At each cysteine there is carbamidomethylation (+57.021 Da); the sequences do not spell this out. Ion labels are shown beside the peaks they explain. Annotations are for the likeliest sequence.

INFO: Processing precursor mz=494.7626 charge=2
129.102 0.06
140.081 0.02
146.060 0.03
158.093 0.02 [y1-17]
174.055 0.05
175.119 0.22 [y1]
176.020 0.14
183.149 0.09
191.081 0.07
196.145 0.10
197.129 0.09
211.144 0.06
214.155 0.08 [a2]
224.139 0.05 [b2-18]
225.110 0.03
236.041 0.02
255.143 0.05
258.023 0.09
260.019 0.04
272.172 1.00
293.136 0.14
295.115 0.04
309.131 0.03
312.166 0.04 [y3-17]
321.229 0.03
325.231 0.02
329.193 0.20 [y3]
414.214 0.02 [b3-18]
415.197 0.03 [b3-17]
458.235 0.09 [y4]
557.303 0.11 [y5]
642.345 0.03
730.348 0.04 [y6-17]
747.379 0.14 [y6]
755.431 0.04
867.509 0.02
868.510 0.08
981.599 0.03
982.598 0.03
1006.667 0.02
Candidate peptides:
#1 QLW(+3.99)VEPGR 90%
Modifications: oxidation to kynurenine on W3
Formula: C44H69N13O13
Calculated mass: 987.5138 Da
Error: -3.2 ppm
Matched intensity: 30%
Backbone bonds with an ion: 5 of 7
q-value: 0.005
Order not shown by the fragments: Q1-L2, P6-G7

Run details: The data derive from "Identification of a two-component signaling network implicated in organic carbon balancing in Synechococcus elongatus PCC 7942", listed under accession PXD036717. Species sampled: Synechococcus elongatus PCC 7942 = FACHB-805. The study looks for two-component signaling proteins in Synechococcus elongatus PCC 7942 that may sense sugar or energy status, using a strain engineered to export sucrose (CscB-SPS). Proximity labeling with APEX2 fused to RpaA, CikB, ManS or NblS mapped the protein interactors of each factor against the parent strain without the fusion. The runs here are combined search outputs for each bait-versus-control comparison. Sample conditions: strain: PCC 7942; material: cells; genotype: sucrose export strain (CscB-SPS); extract: streptavidin-enriched biotinylated proteins; comparison: ManS-APEX2 bait versus parent strain without fusion. Proteolysis: trypsin. The data come from Q Exactive. Processing: isotope clusters collapsed and converted to charge 1; other peaks left as measured.